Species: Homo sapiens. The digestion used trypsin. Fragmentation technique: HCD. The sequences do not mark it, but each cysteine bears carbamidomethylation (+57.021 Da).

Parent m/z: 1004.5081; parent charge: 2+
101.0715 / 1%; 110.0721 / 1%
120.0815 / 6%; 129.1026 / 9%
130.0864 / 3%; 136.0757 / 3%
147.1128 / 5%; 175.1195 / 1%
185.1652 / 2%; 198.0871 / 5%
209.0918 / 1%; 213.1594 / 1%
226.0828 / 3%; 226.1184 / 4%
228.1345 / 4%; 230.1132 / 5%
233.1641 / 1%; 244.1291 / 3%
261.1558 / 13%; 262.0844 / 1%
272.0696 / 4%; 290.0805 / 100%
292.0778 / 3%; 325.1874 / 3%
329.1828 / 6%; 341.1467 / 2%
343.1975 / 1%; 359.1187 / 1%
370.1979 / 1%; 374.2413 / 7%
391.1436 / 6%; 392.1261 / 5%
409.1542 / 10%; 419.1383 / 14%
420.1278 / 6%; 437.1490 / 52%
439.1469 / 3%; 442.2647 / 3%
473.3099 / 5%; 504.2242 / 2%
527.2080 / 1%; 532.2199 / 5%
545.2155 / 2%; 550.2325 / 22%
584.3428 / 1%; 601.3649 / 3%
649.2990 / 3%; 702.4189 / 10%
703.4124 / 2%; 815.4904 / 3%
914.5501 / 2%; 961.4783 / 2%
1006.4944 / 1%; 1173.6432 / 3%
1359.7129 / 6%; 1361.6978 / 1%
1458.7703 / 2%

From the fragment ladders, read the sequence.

The 2+ precursor at m/z 1004.5081 corresponds to a neutral mass of 2007.002 Da.

y ions in order from the C-terminus, measured from water plus a proton (19.018):
y1 147.1128: +128.0950 = K
y2 261.1558: +114.0430 = N
y3 374.2413: +113.0855 = L/I
y4 473.3099: +99.0686 = V
y5 601.3649: +128.0550 = Q
y6 702.4189: +101.0540 = T
y7 815.4904: +113.0715 = L/I
y8 914.5501: +99.0597 = V
y? 1173.6432: +259.0931 = a mass that would fit C(+57.02) + V, or M + Q
y? 1359.7129: +186.0697 = a mass that would fit W, or A + D, or E + G
y? 1458.7703: +99.0574 = V
MH+ minus the last y ion: 549.24 = a stretch of undetermined residues

We read the b series from the N-terminus, starting from a proton (1.007):
b2 290.0805: +289.0732 = a mass that would fit C(+57.02) + E
b3 437.1490: +147.0685 = F
b4 550.2325: +113.0835 = L/I
b5 649.2990: +99.0665 = V

From these steps alone: [289.0732 Da]FLV[186.0697 Da][259.0931 Da]VLTQVLNK. I and L are not distinguished.

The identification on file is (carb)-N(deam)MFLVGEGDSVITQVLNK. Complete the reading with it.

289.0732 = (carb)-N(deam)M (calculated 289.073)
186.0697 = GE (calculated 186.064)
259.0931 = GDS (calculated 259.080)
The whole peptide comes to 2006.998 Da, against 2007.002 measured.

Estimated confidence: almost certain
Annotated peaks: 147.1128 [y1], 261.1558 [y2], 374.2413 [y3], 473.3099 [y4], 601.3649 [y5], 702.4189 [y6], 815.4904 [y7], 914.5501 [y8], 1173.6432 [y11], 1359.7129 [y13], 1458.7703 [y14], 290.0805 [b2], 437.1490 [b3], 550.2325 [b4], 649.2990 [b5], 129.1026 [y1-H2O], 130.0864 [y1-NH3], 244.1291 [y2-NH3], 584.3428 [y5-NH3], 272.0696 [b2-H2O], 419.1383 [b3-H2O], 420.1278 [b3-NH3], 532.2199 [b4-H2O], 262.0844 [a2], 409.1542 [a3], 185.1652 [internal LV-CO], 213.1594 [internal LV], 228.1345 [internal QV], 230.1132 [internal TQ], 325.1874 [internal ITQ-H2O], 329.1828 [internal TQV], 343.1975 [internal ITQ], 359.1187 [internal GEGD], 442.2647 [internal VITQ], 101.0715 [imm. Q], 120.0815 [imm. F]